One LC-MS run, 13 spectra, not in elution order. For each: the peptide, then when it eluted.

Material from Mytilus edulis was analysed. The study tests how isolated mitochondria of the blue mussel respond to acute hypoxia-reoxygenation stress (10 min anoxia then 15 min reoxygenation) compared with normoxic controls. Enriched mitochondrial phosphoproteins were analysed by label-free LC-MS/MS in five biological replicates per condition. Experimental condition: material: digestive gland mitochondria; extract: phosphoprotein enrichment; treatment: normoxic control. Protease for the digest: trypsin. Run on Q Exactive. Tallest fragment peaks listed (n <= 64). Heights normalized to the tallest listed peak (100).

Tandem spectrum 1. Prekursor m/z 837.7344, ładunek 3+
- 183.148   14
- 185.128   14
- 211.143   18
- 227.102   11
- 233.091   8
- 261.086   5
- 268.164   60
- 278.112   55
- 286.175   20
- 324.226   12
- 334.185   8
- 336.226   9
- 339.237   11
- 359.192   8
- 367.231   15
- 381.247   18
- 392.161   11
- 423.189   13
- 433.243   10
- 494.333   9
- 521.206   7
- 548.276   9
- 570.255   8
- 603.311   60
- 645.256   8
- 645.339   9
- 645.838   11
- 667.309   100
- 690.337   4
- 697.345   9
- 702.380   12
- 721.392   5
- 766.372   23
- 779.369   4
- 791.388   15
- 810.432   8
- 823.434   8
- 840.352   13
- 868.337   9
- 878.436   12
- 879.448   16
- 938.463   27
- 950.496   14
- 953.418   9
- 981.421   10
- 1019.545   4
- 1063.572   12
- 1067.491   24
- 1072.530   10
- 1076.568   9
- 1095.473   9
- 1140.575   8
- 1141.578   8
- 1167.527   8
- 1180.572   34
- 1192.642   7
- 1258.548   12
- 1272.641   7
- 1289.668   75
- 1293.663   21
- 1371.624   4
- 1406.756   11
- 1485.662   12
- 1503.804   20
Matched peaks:
423.189  y3
570.255  y4
667.309  y5
766.372  y6
879.448  y7
1140.575  y10
278.112  b2
823.434  b7
938.463  b8
1258.548  b10
1371.624  b11
1485.662  b13
359.192  y3-CH4SO
603.311  y5-CH4SO
702.380  y6-CH4SO
1019.545  y9-CH4SO
1076.568  y10-CH4SO
261.086  b2-NH3
334.185  internal PVH
392.161  internal PFM(+15.99)
521.206  internal PFM(+15.99)E
548.276  internal PVHVD
1141.578  y10 isotope
Potential peptides: {"YNIPVHVDC(+57.02)C(+57.02)LGGFLVPFM(+15.99)EK": "99%"}
Retention time: 128.7 min

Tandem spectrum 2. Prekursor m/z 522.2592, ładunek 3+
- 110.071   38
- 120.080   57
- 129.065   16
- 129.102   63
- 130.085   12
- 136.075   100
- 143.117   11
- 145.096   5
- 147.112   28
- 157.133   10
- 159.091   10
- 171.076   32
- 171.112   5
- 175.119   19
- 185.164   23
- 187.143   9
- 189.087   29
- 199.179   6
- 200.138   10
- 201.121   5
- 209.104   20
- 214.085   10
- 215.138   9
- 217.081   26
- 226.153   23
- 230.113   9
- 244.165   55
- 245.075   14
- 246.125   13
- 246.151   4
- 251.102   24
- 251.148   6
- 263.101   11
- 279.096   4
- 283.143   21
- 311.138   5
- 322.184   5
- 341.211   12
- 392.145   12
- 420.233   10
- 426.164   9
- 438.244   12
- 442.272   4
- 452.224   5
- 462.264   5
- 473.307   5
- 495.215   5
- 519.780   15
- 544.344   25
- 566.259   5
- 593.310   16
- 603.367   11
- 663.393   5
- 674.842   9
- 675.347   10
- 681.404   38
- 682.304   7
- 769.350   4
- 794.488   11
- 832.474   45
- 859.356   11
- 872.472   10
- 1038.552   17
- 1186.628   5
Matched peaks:
147.112  y1
244.165  y2
473.307  y4
544.344  y5
681.404  y6
794.488  y7
462.264  y8^2+
1038.552  y9
519.780  y9^2+
593.310  y10^2+
674.842  y11^2+
217.081  b2
129.102  y1-H2O
130.085  y1-NH3
226.153  y2-H2O
663.393  y6-H2O
189.087  a2
209.104  internal HA
245.075  internal DE
251.102  internal DY-CO
251.148  internal IH
263.101  internal FD
279.096  internal DY
283.143  internal YF-CO
311.138  internal YF
322.184  internal IHA
392.145  internal FDE
426.164  internal DYF
438.244  internal HATK
495.215  internal DEIH
110.071  imm. H
120.080  imm. F
136.075  imm. Y
675.347  y11^2+ isotope
Potential peptides: {"TDYFDEIHATKPK": "99%"}
Retention time: 61.1 min

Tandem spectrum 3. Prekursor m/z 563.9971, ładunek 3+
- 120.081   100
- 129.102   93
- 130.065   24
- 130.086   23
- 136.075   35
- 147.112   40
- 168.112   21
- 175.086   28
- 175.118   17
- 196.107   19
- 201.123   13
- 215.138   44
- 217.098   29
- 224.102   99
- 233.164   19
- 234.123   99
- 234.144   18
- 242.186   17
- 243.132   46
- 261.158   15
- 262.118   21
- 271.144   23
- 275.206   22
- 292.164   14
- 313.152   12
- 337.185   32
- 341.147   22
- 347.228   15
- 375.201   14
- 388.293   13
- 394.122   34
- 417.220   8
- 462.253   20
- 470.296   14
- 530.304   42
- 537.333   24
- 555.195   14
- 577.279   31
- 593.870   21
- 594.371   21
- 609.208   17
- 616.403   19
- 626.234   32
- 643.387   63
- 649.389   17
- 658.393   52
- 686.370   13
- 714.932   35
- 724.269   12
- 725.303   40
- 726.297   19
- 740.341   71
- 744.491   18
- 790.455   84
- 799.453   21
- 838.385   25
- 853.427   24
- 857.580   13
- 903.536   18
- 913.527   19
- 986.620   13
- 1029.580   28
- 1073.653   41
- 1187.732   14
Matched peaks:
147.112  y1
275.206  y2
388.293  y3
616.403  y5
744.491  y6
857.580  y7
986.620  y8
1073.653  y9
537.333  y9^2+
593.870  y10^2+
658.393  y11^2+
714.932  y12^2+
262.118  b2
375.201  b3
129.102  y1-H2O
130.086  y1-NH3
649.389  y11-H2O^2+
234.123  a2
470.296  internal LKEV
120.081  imm. F
594.371  y10^2+ isotope
Potential peptides: {"NFLELSELKEVLKK": "99%"}
Apparently also in the isolation window: DNGMHAVIIYDDLSK (3+, m/z 564.28): y2 234.144, y3 347.228, y4 462.253, b5 555.195, y5 577.279, b6 626.234, b7 725.303, y6 740.341, b8 838.385, y7 853.427
Retention time: 104.1 min

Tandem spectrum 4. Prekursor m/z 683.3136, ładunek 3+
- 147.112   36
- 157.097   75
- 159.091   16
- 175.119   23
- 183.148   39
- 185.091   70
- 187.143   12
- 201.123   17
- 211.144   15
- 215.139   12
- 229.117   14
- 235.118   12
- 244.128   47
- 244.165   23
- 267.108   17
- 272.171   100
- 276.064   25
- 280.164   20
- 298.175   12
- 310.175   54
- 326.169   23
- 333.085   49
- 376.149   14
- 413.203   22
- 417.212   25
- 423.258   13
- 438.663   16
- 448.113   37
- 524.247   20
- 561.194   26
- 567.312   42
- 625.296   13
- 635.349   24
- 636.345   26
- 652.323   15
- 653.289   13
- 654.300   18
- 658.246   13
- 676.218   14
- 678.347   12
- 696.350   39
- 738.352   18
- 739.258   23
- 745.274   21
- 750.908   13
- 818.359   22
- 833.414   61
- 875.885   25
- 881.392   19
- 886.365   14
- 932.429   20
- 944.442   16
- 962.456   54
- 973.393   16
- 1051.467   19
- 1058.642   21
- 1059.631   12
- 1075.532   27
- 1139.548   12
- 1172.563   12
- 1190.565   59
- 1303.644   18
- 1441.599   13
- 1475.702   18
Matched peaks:
147.112  y1
310.175  y2
423.258  y3
567.312  y5
696.350  y6
833.414  y7
417.212  y7^2+
962.456  y8
1075.532  y9
1190.565  y10
1303.644  y11
652.323  y11^2+
1475.702  y13
738.352  y13^2+
818.359  y14^2+
875.885  y15^2+
932.429  y16^2+
654.300  y17^3+
185.091  b2
298.175  b3
413.203  b4
745.274  b7
973.393  b9
678.347  y6-H2O
944.442  y8-H2O
1172.563  y10-H2O
280.164  b3-H2O
157.097  a2
183.148  internal PL-CO
201.123  internal LD-CO
211.144  internal PL
229.117  internal LD
267.108  internal EH
276.064  internal DC(+57.02)
326.169  internal PLD
333.085  internal DC(+57.02)G
448.113  internal DC(+57.02)GD
658.246  internal PLDC(+57.02)GD
Potential peptides: {"SPLDC(+57.02)GDIDIEHESGIYK": "99%"}
Retention time: 91.9 min

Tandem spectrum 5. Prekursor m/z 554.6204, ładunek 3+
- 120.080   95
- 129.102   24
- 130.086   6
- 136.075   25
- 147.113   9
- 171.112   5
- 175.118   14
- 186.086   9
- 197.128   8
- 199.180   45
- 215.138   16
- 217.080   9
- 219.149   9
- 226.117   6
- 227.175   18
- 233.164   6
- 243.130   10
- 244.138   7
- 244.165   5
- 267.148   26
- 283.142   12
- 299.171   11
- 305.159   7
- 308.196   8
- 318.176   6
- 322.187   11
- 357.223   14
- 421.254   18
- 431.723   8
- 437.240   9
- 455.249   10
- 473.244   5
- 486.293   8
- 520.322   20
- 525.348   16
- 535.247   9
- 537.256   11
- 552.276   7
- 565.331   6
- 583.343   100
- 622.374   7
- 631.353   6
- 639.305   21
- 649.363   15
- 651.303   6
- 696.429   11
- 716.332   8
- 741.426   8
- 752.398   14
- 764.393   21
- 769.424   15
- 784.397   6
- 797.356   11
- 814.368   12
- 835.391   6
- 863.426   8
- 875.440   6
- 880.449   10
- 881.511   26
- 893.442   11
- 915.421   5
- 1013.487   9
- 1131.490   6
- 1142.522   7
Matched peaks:
175.118  y1
322.187  y2
421.254  y3
520.322  y4
649.363  y5
764.393  y6
893.442  y7
244.138  b2
357.223  b3
769.424  b7
1013.487  b9
1142.522  b10
305.159  y2-NH3
631.353  y5-H2O
622.374  b6-H2O
752.398  b7-NH3
880.449  b8-H2O
741.426  a7
120.080  imm. F
Potential peptides: {"SRLPVSEEDEVVFR": "99%"}
Retention time: 74.7 min

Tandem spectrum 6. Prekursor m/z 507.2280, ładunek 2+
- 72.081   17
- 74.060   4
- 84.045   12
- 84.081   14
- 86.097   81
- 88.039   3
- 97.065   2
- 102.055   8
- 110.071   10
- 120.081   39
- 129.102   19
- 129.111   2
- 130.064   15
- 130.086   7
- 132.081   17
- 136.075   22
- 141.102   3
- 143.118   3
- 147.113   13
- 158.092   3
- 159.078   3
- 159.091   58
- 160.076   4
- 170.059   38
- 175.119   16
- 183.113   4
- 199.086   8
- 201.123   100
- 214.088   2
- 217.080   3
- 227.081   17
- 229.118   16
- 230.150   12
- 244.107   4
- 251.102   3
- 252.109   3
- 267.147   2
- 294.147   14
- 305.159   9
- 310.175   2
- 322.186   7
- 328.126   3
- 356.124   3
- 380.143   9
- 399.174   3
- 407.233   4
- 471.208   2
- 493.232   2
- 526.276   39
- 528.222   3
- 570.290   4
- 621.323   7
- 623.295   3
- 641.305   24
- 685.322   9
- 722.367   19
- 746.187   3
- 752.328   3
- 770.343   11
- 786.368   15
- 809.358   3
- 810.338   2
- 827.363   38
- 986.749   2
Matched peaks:
175.119  y1
322.186  y2
526.276  y4
641.305  y5
770.343  y6
827.363  y7
244.107  b2
158.092  y1-NH3
305.159  y2-NH3
623.295  y5-H2O
752.328  y6-H2O
809.358  y7-H2O
810.338  y7-NH3
84.045  imm. E-H2O
88.039  imm. D
102.055  imm. E
120.081  imm. F
159.091  imm. W
Potential peptides: {"WGEDGFFR": "99%"}
Retention time: 100.4 min

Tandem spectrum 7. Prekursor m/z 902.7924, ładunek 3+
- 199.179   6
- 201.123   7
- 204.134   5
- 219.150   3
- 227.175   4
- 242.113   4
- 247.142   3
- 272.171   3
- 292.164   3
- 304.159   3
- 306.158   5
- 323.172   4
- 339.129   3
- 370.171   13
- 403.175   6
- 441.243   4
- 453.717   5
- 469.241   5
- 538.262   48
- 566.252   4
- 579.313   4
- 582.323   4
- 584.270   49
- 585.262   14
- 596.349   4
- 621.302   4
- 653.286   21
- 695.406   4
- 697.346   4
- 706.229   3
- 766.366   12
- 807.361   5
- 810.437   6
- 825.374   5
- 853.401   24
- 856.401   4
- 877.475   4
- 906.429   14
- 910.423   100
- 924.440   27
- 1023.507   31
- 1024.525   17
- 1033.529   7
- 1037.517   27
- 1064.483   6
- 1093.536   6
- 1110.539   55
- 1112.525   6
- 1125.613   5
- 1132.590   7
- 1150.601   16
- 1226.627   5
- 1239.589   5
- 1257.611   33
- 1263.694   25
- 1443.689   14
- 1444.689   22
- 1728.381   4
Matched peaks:
304.159  y2
538.262  y4
653.286  y5
766.366  y6
853.401  y7
910.423  y8
1023.507  y9
1110.539  y10
1257.611  y11
1443.689  y12
227.175  b2
596.349  b6
695.406  b7
810.437  b8
1150.601  b12
1263.694  b13
1239.589  y11-H2O
579.313  b6-NH3
1033.529  b11-H2O
1132.590  b12-H2O
199.179  a2
201.123  internal SI
242.113  internal PGS
370.171  internal PGSQ
469.241  internal PGSQV
584.270  internal PGSQVD
1444.689  y12 isotope
Potential peptides: {"LLPGSQVDPGSVLWFSIGSIDSFER": "90%"}
Retention time: 152.2 min

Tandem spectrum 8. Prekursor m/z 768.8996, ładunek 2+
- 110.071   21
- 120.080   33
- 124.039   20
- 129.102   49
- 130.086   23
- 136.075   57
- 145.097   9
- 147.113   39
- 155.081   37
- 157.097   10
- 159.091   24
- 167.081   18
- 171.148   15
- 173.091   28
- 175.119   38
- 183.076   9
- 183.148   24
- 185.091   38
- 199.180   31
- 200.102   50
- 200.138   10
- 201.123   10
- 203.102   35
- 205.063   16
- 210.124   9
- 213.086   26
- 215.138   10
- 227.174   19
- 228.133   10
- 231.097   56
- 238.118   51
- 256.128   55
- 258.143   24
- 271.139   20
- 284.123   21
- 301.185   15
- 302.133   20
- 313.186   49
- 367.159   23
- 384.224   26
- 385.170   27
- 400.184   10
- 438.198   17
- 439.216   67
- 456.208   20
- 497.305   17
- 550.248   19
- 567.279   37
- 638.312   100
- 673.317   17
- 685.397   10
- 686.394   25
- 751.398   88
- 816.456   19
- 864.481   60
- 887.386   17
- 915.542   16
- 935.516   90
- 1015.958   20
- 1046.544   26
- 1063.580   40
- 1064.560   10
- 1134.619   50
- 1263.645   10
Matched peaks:
147.113  y1
439.216  y3
567.279  y4
638.312  y5
751.398  y6
864.481  y7
935.516  y8
1063.580  y9
1134.619  y10
1263.645  y11
173.091  b2
673.317  b7
129.102  y1-H2O
130.086  y1-NH3
258.143  y2-H2O
550.248  y4-NH3
1046.544  y9-NH3
155.081  b2-H2O
256.128  b3-H2O
385.170  b4-H2O
456.208  b5-H2O
145.097  a2
185.091  internal TT-H2O
199.180  internal II-CO
200.102  internal AQ
203.102  internal TT
213.086  internal TE-H2O
227.174  internal II
231.097  internal TE
271.139  internal AQA
284.123  internal TEA-H2O
302.133  internal TEA
313.186  internal QAI
384.224  internal AQAI
400.184  internal EAQA
136.075  imm. Y
Potential peptides: {"ATTEAQAIIAQYEK": "99%"}
Retention time: 87.4 min

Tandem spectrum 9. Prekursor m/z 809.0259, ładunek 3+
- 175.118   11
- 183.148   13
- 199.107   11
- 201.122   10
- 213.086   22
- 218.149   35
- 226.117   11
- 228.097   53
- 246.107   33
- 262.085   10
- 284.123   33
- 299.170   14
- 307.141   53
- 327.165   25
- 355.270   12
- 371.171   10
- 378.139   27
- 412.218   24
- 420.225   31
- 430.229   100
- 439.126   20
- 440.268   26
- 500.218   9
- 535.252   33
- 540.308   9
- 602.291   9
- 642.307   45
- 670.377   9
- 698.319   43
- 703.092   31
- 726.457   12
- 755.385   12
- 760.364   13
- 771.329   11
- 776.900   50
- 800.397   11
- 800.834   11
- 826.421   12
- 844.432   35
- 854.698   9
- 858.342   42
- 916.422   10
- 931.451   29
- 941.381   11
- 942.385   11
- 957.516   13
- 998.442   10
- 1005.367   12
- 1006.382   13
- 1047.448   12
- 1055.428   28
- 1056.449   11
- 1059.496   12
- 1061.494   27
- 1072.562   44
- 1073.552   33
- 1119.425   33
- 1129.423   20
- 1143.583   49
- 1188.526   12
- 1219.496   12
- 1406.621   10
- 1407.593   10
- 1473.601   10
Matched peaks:
307.141  y2
420.225  y3
535.252  y4
698.319  y5
858.342  y6
1005.367  y7
1119.425  y8
355.270  b3
670.377  b6
844.432  b8
957.516  b9
1072.562  b10
1143.583  b11
941.381  y7-CH4SO
1055.428  y8-CH4SO
826.421  b8-H2O
439.126  internal C(+57.02)YD
942.385  y7-CH4SO isotope
Potential peptides: {"KIIEGESSLDAYNM(+15.99)C(+57.02)YDLC(+57.02)K": "99%"}
Retention time: 82.6 min

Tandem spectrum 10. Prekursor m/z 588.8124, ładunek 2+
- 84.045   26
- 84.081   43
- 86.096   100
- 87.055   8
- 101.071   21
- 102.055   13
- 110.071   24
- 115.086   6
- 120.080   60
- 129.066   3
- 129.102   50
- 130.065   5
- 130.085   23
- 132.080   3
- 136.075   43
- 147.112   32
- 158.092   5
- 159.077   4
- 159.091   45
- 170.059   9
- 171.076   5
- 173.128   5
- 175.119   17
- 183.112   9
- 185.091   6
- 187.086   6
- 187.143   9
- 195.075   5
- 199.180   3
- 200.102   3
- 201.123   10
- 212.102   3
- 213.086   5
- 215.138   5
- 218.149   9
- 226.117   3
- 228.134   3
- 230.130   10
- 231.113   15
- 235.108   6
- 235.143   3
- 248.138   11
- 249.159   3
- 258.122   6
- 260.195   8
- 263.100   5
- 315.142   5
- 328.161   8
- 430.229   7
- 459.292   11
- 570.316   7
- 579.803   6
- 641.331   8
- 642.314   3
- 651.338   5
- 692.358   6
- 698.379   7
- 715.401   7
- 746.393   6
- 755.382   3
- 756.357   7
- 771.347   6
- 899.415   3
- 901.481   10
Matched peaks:
147.112  y1
260.195  y2
459.292  y4
715.401  y6
901.481  y7
129.102  y1-H2O
130.085  y1-NH3
570.316  y5-NH3
698.379  y6-NH3
258.122  b2-H2O
771.347  b6-H2O
899.415  b7-H2O
101.071  a1
248.138  a2
579.803  precursor-H2O^2+
200.102  internal QA
315.142  internal WQ
328.161  internal QQA
84.045  imm. Q-NH3
84.081  imm. K-NH3
86.096  imm. L/I
120.080  imm. F
159.091  imm. W
Potential peptides: {"QFWQQAQIK": "99%"}
Retention time: 66.9 min

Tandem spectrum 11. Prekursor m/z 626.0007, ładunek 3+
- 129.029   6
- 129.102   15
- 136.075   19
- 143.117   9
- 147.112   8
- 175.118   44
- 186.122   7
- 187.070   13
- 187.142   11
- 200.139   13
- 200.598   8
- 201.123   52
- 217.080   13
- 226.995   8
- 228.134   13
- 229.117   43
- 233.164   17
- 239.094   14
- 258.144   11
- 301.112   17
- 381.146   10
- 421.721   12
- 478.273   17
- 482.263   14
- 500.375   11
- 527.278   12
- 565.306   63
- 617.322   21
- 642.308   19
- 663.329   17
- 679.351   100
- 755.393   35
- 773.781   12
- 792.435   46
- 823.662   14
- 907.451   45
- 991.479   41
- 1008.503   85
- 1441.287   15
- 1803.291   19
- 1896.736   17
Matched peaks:
175.118  y1
478.273  y4
565.306  y5
679.351  y6
792.435  y7
907.451  y8
1008.503  y9
229.117  b2
642.308  b6
755.393  b7
991.479  y9-NH3
201.123  a2
187.070  internal GE
200.139  internal NL-CO
217.080  internal TD
228.134  internal NL
301.112  internal GEN
Potential peptides: {"LDLGENLLTDLNSGVFR": "99%"}
Retention time: 148.1 min

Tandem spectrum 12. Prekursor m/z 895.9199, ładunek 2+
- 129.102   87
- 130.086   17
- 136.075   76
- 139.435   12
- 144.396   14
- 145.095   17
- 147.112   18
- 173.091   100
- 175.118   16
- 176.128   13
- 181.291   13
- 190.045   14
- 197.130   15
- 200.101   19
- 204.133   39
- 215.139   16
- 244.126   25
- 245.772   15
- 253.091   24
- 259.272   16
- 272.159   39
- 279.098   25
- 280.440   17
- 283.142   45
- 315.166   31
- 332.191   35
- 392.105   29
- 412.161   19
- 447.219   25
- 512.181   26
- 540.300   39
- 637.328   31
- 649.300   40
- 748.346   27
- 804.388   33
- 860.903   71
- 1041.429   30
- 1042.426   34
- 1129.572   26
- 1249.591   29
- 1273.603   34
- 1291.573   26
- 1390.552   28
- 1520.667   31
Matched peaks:
147.112  y1
204.133  y2
332.191  y3
447.219  y4
649.300  y6
1041.429  y9
1291.573  y11
173.091  b2
272.159  b3
637.328  b6
129.102  y1-H2O
130.086  y1-NH3
315.166  y3-NH3
145.095  a2
253.091  internal DH
279.098  internal YD
136.075  imm. Y
1042.426  y9 isotope
Potential peptides: {"TAVIDHLNYDMADQGK": "99%"}
Retention time: 77.4 min

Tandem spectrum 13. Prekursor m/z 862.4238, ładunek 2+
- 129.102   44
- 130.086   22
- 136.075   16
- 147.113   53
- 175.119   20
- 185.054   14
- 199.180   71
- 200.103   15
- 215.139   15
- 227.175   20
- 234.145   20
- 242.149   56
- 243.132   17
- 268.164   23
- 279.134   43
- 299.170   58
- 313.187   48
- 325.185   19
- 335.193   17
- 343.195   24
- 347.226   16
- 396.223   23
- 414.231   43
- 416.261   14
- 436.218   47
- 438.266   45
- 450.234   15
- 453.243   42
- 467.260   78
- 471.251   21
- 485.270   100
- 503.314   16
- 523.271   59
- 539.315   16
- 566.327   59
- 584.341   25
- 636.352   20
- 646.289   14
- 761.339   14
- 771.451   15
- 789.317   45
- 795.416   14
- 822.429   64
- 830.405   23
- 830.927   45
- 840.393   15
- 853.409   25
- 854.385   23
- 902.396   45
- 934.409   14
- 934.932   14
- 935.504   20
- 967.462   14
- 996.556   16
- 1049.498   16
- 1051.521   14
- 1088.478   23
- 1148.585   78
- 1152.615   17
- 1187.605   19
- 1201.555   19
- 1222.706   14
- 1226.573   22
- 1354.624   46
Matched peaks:
147.113  y1
335.193  y3
523.271  y5
636.352  y6
822.429  y7
935.504  y8
1187.605  y10
789.317  b7
902.396  b8
1088.478  b9
1201.555  b10
129.102  y1-H2O
130.086  y1-NH3
853.409  precursor-H2O^2+
136.075  imm. Y
Potential peptides: {"GSQTYDHIWITSSTK": "90%"}
Retention time: 69.4 min